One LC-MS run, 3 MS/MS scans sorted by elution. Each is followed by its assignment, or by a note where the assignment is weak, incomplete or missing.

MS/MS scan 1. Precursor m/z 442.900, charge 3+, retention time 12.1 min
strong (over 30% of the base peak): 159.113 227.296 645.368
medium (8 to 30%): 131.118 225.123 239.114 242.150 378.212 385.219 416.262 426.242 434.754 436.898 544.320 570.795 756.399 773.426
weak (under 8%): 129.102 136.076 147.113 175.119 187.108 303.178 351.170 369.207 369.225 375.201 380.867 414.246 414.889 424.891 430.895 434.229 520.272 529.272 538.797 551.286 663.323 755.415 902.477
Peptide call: no confident match

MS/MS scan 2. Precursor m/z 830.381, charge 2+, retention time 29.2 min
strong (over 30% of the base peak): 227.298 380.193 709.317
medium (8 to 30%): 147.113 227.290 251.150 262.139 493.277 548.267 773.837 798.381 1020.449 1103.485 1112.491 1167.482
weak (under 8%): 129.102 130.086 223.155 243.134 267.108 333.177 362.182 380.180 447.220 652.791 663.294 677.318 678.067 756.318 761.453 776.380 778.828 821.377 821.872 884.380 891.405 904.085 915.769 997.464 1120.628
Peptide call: IEHIM(+15.99)EDLDTNADK
Confidence: 0.99
Not ruled out: nothing close
Backbone bonds with an ion: 13 of 13
Labelled peaks:
129.102,y(1)-H2O
130.086,y(1)-NH3
147.113,y(1)
223.155,int. HI-CO
243.134,b(2)
251.150,int. HI
262.139,y(2)
267.108,int. EH
333.177,y(3)
362.182,b(3)-H2O
380.180,y(7)-NH3++
380.193,b(3)
447.220,y(4)
493.277,b(4)
548.267,y(5)
663.294,y(6)
677.318,y(12)-CH4SO++
709.317,y(12)++
773.837,y(13)++
776.380,y(7)
798.381,precursor-CH4SO++
821.377,precursor-H2O++
821.872,precursor-NH3++
884.380,b(7)
891.405,y(8)
997.464,b(8)
1020.449,y(9)
1103.485,y(10)-CH4SO
1112.491,b(9)
1167.482,y(10)

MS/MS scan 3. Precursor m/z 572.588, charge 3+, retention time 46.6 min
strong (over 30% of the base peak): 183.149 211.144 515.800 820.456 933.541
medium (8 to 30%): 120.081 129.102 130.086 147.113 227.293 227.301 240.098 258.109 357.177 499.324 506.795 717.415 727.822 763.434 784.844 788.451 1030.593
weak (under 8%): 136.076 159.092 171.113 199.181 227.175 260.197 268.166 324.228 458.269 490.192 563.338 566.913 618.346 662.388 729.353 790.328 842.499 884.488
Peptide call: FNWYVDGVEVHNAK plus a calcium ion in place of two protons (+37.947 Da), site not determined
Confidence: 0.40
Not ruled out: other [0.60]
Labelled peaks:
120.081,immonium F
129.102,y(1)-H2O
130.086,y(1)-NH3
136.076,immonium Y
147.113,y(1)
159.092,immonium W
566.913,precursor-NH3+++
727.822,y(12)++
784.844,y(13)++

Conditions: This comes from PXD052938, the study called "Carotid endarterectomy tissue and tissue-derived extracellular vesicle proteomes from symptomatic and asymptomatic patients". The sample was prepared from Homo sapiens. The proteins had been digested by trypsin. Recorded with HCD fragmentation (instrument: Orbitrap Exploris 480).